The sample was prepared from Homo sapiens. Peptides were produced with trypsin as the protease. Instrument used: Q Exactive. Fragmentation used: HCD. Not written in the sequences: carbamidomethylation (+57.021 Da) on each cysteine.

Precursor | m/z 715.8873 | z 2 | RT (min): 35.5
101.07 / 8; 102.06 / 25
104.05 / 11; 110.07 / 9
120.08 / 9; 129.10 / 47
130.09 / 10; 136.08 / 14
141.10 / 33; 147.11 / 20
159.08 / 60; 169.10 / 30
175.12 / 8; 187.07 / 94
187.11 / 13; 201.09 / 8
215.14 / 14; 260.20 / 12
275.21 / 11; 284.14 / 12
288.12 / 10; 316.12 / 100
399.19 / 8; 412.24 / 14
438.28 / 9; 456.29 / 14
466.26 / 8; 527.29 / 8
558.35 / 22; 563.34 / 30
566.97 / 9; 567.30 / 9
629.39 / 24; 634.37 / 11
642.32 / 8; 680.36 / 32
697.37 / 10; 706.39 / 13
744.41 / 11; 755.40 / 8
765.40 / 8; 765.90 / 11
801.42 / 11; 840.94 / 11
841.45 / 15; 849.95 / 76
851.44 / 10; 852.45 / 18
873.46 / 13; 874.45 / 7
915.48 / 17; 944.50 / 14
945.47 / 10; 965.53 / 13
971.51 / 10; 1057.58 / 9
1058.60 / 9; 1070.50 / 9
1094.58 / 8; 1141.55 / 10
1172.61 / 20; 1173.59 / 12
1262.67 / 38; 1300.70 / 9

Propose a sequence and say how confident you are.
APPAELSMAPPPPR
Confidence: secure, 99%

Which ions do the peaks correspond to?
175.12 -> y1; 563.34 -> y5; 634.37 -> y6; 852.45 -> y8; 965.53 -> y9; 1094.58 -> y10; 1262.67 -> y12; 680.36 -> y13 2+; 169.10 -> b2; 141.10 -> a2; 102.06 -> immonium E; 104.05 -> immonium M
Probably co-isolated: DAEMPATEKDLAEDAPWKK [z=3] - 147.11 -> y1; 187.07 -> b2; 275.21 -> y2; 316.12 -> b3; 558.35 -> y4; 629.39 -> y5; 944.50 -> y8; 1057.58 -> y9; 1172.61 -> y10; 1300.70 -> y11